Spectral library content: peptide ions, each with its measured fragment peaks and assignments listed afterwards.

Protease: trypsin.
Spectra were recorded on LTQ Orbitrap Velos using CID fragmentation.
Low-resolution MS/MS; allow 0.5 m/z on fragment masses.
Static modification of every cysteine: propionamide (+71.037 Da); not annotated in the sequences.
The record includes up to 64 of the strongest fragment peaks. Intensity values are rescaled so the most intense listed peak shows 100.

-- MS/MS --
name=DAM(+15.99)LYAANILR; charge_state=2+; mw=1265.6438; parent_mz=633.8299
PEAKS
    691.65 | 100
    692.36 | 91
    820.51 | 79 (y7+)
    657.43 | 73 (y6+)
    462.90 | 49
    610.30 | 48 (b5+)
    624.66 | 42 (precursor-H2O++)
    586.38 | 40 (y5+)
    616.26 | 39
    540.76 | 35 (y9++)
    681.17 | 35 (b6+)
    933.59 | 31 (y8+)
    515.33 | 30 (y4+)
    686.03 | 29
    334.06 | 26 (b3+)
    752.38 | 26 (b7+)
    763.34 | 25
    615.22 | 24
    693.73 | 23
    458.21 | 23
    979.52 | 23 (b9+)
    1092.57 | 21 (b10+)
    617.25 | 20
    625.42 | 16
    612.98 | 16
    447.22 | 16 (b4+)
    288.20 | 15 (y2+)
    848.64 | 15
    658.42 | 13 (y6+ 13C)
    725.20 | 13
    621.45 | 12
    837.58 | 12
    1093.53 | 12 (b10+ 13C)
    601.73 | 11
    866.21 | 11
    582.35 | 11
    572.73 | 10
    925.65 | 10
    619.16 | 10
    622.22 | 10
    729.95 | 10
    590.35 | 10
    401.33 | 10 (y3+)
    719.61 | 9
    612.25 | 9
    499.29 | 9
    663.40 | 9 (b6-H2O+)
    805.80 | 9
    541.45 | 9
    611.40 | 9 (b5+ 13C)
    589.22 | 8
    670.55 | 8
    696.44 | 8
    836.65 | 8
    811.88 | 8
    606.53 | 8
    755.54 | 8
    419.20 | 8 (a4+)
    821.47 | 8 (y7+ 13C)
    551.77 | 8
    980.50 | 8 (b9+ 13C)
    924.39 | 8
    568.00 | 7
    807.42 | 7
Chance of being right: 99%

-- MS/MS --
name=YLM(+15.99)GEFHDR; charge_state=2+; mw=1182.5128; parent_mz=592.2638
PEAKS
    560.43 | 100
    454.33 | 62 (y7++)
    760.40 | 44 (y6+)
    907.44 | 31 (y7+)
    574.38 | 30 (y4+)
    510.86 | 22 (y8++)
    898.55 | 21
    582.61 | 20
    583.48 | 20
    897.57 | 18
    422.33 | 18
    761.44 | 17 (y6+ 13C)
    843.41 | 13
    908.41 | 12 (y7+ 13C)
    427.25 | 10 (y3+)
    513.62 | 10
    575.35 | 9 (y4+ 13C)
    249.14 | 9 (a2+)
    551.54 | 8
    573.46 | 7
    1009.42 | 7 (b8+)
    894.40 | 6 (b7+)
    424.21 | 6 (b3+)
    899.53 | 6
    277.13 | 5 (b2+)
    546.36 | 5
    504.53 | 5
    757.46 | 5 (b6+)
    703.45 | 5 (y5+)
    445.50 | 5
    572.41 | 5
    844.48 | 5
    519.17 | 4
    547.47 | 4
    505.43 | 4
    285.16 | 4
    561.25 | 4
    290.21 | 4 (y2+)
    478.90 | 4
    580.33 | 3
    1010.51 | 3 (b8+ 13C)
    695.80 | 3
    514.39 | 3
    416.27 | 3
    534.56 | 3
    562.24 | 3
    449.49 | 2
    360.22 | 2
    493.58 | 2
    531.49 | 2
    175.09 | 2 (y1+)
    542.54 | 2
    436.44 | 2
    413.50 | 2
    704.39 | 2 (y5+ 13C)
    945.49 | 2
    501.17 | 2
    610.30 | 2 (b5+)
    565.52 | 2
    657.48 | 2
    526.33 | 2
    584.32 | 2
    408.32 | 2
    483.36 | 2
Chance of being right: 99%

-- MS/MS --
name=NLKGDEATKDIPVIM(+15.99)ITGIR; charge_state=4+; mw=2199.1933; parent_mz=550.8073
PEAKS
    691.62 | 100 (b13++)
    748.15 | 60 (b14++)
    739.77 | 60
    609.06 | 59
    619.65 | 54 (b17+++)
    541.67 | 39
    740.56 | 38
    821.70 | 35 (b15++)
    665.56 | 30
    535.26 | 27
    559.40 | 26 (y5+)
    533.34 | 25
    446.32 | 23 (y4+)
    706.42 | 20 (y6+)
    610.00 | 18
    542.36 | 18
    410.40 | 16 (y7++)
    585.93 | 15 (b16+++)
    860.59 | 14
    345.20 | 14 (y3+)
    593.54 | 14 (b11++)
    658.52 | 12
    682.80 | 12
    499.21 | 12
    683.73 | 12
    722.17 | 11
    692.45 | 11
    759.54 | 10
    666.46 | 10
    695.50 | 10
    353.77 | 10 (y6++)
    493.45 | 9
    899.47 | 9
    426.31 | 9
    435.38 | 8
    725.51 | 8
    534.34 | 8
    494.20 | 8
    657.77 | 8
    537.57 | 7
    748.98 | 7
    532.45 | 7
    696.51 | 7
    444.02 | 7
    900.50 | 7
    707.50 | 7 (y6+ 13C)
    543.51 | 6
    428.46 | 6
    524.41 | 6
    491.91 | 6
    590.72 | 6
    487.48 | 6
    530.48 | 6
    822.48 | 5
    523.29 | 5
    731.62 | 5
    560.47 | 5 (y5+ 13C)
    539.25 | 5
    483.47 | 5
    613.52 | 5
    482.39 | 5
    538.52 | 5
    447.29 | 5 (y4+ 13C)
    786.21 | 5
Chance of being right: 98%